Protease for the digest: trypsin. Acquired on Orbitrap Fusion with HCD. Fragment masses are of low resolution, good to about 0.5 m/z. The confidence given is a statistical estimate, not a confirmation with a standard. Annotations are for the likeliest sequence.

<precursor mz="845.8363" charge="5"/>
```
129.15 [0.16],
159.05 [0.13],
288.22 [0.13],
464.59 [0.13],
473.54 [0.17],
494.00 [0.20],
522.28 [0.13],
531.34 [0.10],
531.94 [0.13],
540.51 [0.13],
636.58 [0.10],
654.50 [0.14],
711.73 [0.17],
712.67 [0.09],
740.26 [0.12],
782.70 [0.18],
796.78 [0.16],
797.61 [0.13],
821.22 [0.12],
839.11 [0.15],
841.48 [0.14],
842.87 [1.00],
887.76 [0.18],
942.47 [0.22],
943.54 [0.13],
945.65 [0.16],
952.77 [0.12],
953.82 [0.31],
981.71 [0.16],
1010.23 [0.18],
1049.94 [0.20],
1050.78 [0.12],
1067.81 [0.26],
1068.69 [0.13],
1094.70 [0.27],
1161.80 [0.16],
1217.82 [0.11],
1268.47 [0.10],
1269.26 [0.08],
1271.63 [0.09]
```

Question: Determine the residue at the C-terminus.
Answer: Residue: arginine (R).

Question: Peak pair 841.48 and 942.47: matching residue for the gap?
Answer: The spacing of 100.99 matches threonine (T), whose residue mass is 101.05.

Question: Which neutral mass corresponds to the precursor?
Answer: 4224.145 Da, found by subtracting 1.00728 from the m/z and multiplying the difference by 5.

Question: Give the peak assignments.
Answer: 288.22: y2; 531.34: y4; 841.48: y6; 942.47: y7; 540.51: y8^2; 952.77: y14^2; 1010.23: y15^2; 1067.81: y16^2; 1217.82: y18^2; 1268.47: y19^2; 654.50: b6; 782.70: b7; 945.65: b8; 473.54: b8^2; 711.73: b12^2; 740.26: b13^2; 796.78: b14^2; 953.82: b17^2; 1161.80: b20^2; 1049.94: b26^3; 129.15: a1; 159.05: imm. W; 943.54: y7 13C

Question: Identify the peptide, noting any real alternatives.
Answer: RGILTLKYPIEHGIVTNWDDMEKIWHHTFYNELR
Chance of being right: 0.99